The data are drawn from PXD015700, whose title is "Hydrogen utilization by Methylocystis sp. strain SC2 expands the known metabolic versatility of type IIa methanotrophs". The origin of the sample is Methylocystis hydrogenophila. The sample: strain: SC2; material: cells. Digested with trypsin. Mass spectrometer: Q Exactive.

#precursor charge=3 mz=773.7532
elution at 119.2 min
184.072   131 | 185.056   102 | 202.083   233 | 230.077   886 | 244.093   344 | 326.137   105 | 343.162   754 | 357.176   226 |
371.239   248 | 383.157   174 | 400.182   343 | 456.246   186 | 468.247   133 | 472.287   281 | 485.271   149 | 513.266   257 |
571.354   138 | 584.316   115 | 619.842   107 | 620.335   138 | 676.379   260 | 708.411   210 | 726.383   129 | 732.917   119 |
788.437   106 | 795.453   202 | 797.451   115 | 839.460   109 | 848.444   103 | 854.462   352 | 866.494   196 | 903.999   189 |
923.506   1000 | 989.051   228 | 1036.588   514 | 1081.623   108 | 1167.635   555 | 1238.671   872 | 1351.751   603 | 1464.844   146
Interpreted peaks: 371.239 [y3 +PVR], 472.287 [y4 +T], 571.354 [y5 +V], 708.411 [y6 +H], 795.453 [y7 +S], 866.494 [y8 +A], 923.506 [y9 +G], 1036.588 [y10 +L], 1167.635 [y11 +M], 584.316 [y11++], 1238.671 [y12 +A], 619.842 [y12++], 1351.751 [y13 +I], 676.379 [y13++], 1464.844 [y14 +I], 732.917 [y14++], 854.462 [y16++ +DQ], 903.999 [y17++ +V], 989.051 [y19++ +GL], 230.077 [b2 +ND], 343.162 [b3 +L], 400.182 [b4 +G], 513.266 [b5 +L], 788.437 [y15-NH3++], 326.137 [b3-NH3], 383.157 [b4-NH3], 202.083 [a2], 485.271 [a5], 244.093 [internal DQ], 357.176 [internal DQI], 456.246 [internal LVDQ]
First choice: NDLGLVDQIIAMLGASHVTPVR
Assignment confidence: 99%
Close rivals: nothing close
Calculated monoisotopic mass: 2318.2417 Da
Explained intensity: 90%
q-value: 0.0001
Precursor neutral mass: 2318.238 Da
Order not shown by the fragments: N1-D2, D7-Q8, P20-R22